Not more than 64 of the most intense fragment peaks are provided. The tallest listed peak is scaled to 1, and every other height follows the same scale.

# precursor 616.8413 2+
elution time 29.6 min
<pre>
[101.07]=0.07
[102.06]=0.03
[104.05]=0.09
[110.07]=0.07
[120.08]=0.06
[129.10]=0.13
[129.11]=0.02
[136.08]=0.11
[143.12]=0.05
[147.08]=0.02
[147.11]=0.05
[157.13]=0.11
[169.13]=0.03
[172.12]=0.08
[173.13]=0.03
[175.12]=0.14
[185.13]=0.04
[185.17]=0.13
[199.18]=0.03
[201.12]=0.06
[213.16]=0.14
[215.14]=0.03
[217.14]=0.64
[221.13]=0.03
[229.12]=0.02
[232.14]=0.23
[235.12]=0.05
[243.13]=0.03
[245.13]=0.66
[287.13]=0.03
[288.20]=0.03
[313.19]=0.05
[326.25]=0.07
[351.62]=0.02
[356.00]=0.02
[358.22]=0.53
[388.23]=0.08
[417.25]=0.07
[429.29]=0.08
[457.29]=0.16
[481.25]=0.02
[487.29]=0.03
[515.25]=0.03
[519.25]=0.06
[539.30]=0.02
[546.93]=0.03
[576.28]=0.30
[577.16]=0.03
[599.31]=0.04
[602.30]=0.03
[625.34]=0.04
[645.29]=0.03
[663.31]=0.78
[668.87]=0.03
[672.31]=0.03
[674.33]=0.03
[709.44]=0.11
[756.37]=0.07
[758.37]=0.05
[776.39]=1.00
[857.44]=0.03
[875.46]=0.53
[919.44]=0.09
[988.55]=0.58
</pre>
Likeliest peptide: MILVLSGTADGR, high
Mods: none; Theoretical neutral mass: 1231.6595 Da; Precursor mass error: +7.0 ppm; Intensity explained: 76%; Backbone bonds with an ion: 8 of 11; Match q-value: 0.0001; Neutral mass: 1231.668 Da
Fragment annotation: 104.05 immonium M, 129.11 immonium R, 173.13 internal-LS-CO, 175.12 y1, 185.17 internal-LV-CO, 201.12 internal-LS, 213.16 internal-LV, 217.14 a2, 232.14 y2, 245.13 b2, 326.25 internal-ILV, 358.22 b3, 429.29 a4, 457.29 b4, 519.25 y5, 576.28 y6, 645.29 y7-H2O, 663.31 y7, 776.39 y8, 857.44 y9-H2O, 875.46 y9, 988.55 y10

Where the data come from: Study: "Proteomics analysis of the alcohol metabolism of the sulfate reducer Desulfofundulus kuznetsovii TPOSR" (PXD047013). The sample comes from Desulfofundulus sp. TPOSR. Recorded for this sample: strain: TPOSR (DSM 110707); genome: GCF_011393055.1; material: cells; treatment: lactate (20 mM) as electron donor; time: mid-exponential phase. Peptides were produced with trypsin as the protease. The spectra come from Orbitrap Exploris 480, and fragmentation was by HCD.